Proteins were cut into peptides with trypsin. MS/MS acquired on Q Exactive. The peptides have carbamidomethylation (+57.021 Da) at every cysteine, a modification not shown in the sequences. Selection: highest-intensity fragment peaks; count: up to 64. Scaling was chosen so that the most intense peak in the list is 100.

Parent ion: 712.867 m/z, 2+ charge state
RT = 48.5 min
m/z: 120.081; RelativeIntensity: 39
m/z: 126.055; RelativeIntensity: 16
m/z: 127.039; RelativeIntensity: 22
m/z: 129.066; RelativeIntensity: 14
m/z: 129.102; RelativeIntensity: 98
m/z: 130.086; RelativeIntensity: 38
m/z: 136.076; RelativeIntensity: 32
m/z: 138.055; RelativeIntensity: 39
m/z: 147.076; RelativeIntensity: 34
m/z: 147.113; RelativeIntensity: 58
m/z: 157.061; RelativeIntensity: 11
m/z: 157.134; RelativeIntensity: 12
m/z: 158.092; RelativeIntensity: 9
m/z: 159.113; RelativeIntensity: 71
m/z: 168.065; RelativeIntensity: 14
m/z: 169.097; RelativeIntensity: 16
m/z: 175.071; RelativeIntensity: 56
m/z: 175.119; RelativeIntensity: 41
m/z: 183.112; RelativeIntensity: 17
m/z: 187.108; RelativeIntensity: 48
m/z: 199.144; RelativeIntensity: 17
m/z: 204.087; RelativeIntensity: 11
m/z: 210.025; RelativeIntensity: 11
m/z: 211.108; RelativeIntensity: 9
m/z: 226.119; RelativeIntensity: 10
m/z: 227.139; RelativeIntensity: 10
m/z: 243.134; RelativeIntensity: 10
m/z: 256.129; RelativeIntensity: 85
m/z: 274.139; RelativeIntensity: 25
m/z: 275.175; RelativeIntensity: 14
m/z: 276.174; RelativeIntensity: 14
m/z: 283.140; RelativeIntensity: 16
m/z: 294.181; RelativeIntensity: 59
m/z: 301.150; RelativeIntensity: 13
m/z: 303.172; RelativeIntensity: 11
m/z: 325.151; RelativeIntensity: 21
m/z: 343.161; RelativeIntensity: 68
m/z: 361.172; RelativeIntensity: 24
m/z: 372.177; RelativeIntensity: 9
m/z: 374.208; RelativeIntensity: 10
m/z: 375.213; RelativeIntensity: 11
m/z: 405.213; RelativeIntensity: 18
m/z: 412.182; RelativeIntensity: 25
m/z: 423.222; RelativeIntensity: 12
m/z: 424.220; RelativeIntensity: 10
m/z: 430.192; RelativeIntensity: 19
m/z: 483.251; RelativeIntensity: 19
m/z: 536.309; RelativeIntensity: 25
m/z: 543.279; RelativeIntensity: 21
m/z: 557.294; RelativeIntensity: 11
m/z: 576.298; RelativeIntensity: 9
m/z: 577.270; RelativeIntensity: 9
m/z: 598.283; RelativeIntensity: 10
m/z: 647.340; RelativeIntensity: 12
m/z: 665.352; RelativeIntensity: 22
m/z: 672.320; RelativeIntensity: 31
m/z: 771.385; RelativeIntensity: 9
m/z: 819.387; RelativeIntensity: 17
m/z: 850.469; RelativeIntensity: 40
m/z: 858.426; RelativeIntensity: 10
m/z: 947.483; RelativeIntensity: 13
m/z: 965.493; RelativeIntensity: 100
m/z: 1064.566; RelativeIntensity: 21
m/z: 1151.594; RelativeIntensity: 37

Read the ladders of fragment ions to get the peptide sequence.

The precursor at m/z 712.867 with charge 2+ has a neutral mass of 1423.719 Da.

The y series is read from the C-terminus and starts from water plus a proton (19.018):
y1 147.113: +128.095 = K
y2 294.181: +147.068 = F
y3 423.222: +129.041 = E
y4 536.309: +113.087 = L/I
y5 665.352: +129.043 = E
y7 850.469: +185.117 = a gap consistent with G + K
y8 965.493: +115.024 = tentatively D
y9 1064.566: +99.073 = V
y10 1151.594: +87.028 = S
Intact peptide (MH+) less the final y ion: 273.13 = a gap consistent with C(+57.02) + L/I

Reading the b ions from the N-terminus, with a proton (1.007) as the start:
b2 175.071: +174.064 = tentatively S + S
b3 274.139: +99.068 = V
b4 361.172: +87.033 = S

These singly charged ions give only part of the sequence: <gap 174.064>VSV<gap 115.024><gap 185.117>ELEFK. L is written for L/I.

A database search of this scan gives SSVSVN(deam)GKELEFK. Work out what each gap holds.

174.064 = SS (calculated 174.064)
115.024 = N(deam) (calculated 115.027)
185.117 = GK (calculated 185.116)
Peptide mass: 1423.719 Da (calculated).

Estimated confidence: 99%
Annotation:
immonium F 120.08
y1-H2O 129.10
y1-NH3 130.09
a2 147.08
y1 147.11
b2-H2O 157.06
int. SV-CO 159.11
int. SV-H2O 169.10
b2 175.07
int. SV 187.11
int. EL 243.13
b3-H2O 256.13
b3 274.14
y2 294.18
int. N(deam)GK 301.15
b4-H2O 343.16
b4 361.17
int. ELE 372.18
y3-H2O 405.21
y3 423.22
int. N(deam)GKE 430.19
y8++ 483.25
y4 536.31
y10++ 576.30
y5-H2O 647.34
y5 665.35
y7 850.47
y8-H2O 947.48
y8 965.49
y9 1064.57
y10 1151.59